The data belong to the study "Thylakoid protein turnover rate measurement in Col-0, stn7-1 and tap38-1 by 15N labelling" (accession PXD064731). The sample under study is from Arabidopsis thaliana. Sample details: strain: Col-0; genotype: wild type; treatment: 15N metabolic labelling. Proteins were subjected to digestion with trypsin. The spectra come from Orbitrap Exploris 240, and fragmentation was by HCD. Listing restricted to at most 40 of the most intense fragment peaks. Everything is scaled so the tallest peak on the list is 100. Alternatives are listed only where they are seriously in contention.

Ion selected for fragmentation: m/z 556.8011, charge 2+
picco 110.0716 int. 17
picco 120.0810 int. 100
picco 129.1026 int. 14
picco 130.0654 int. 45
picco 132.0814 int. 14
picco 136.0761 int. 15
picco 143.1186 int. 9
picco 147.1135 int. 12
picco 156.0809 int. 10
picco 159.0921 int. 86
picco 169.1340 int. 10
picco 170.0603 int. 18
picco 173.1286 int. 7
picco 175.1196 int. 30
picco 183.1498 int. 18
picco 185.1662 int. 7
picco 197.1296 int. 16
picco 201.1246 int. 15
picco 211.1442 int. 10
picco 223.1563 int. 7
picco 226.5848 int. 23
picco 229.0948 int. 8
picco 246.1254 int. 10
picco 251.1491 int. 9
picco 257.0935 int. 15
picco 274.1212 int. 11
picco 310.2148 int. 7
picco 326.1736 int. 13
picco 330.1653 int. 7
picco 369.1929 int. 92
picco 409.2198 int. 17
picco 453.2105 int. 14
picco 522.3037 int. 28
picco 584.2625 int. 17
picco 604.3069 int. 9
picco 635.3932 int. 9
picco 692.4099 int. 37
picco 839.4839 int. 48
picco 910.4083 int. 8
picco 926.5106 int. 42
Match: WSFGILFSR (99%)
PTMs: none
Calculated mass: 1111.5815 Da
Matched intensity: 47%
Cleavages seen: 7 of 8
Residues whose order the peaks leave open: F7-S8
Peak assignments:
175.1196  y1
409.2198  y3
522.3037  y4
635.3932  y5
692.4099  y6
839.4839  y7
926.5106  y8
274.1212  b2
246.1254  a2
120.0810  immonium F
159.0921  immonium W